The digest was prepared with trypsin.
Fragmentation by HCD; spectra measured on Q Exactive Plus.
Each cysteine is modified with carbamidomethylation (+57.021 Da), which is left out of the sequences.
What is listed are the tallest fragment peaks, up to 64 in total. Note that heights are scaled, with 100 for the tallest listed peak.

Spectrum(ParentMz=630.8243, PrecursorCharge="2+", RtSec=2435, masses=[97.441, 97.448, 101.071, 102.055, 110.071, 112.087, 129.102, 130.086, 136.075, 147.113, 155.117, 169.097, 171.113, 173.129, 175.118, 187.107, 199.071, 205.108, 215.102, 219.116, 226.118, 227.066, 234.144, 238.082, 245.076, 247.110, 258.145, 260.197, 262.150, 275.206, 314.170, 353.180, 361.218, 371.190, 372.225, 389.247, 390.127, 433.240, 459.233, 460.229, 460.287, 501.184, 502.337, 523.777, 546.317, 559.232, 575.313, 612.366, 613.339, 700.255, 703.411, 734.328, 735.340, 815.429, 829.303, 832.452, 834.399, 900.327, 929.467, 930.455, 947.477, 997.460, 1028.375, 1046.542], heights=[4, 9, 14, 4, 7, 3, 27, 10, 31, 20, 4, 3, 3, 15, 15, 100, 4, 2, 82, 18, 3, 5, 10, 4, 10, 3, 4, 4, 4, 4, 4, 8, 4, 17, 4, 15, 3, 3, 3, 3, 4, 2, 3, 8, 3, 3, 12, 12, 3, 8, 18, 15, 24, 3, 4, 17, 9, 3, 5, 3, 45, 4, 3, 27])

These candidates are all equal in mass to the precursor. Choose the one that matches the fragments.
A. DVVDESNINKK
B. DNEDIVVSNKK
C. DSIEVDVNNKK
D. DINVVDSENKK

Choice A, DVVDESNINKK. Matches among the b and y ions: 11 for A, 3 for B, 3 for C and 3 for D.

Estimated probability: 99%
Ion assignments: [(102.055, "Imm-E"), (129.102, "y1-H2O"), (130.086, "y1-NH3"), (147.113, "y1"), (187.107, "a2"), (215.102, "b2"), (227.066, "internal-DE-H2O"), (245.076, "internal-DE"), (275.206, "y2"), (314.170, "b3"), (372.225, "y3-NH3"), (389.247, "y3"), (502.337, "y4"), (523.777, "y9²⁺"), (703.411, "y6"), (815.429, "y7-NH3"), (832.452, "y7"), (929.467, "y8-H2O"), (930.455, "y8-NH3"), (947.477, "y8"), (1046.542, "y9")]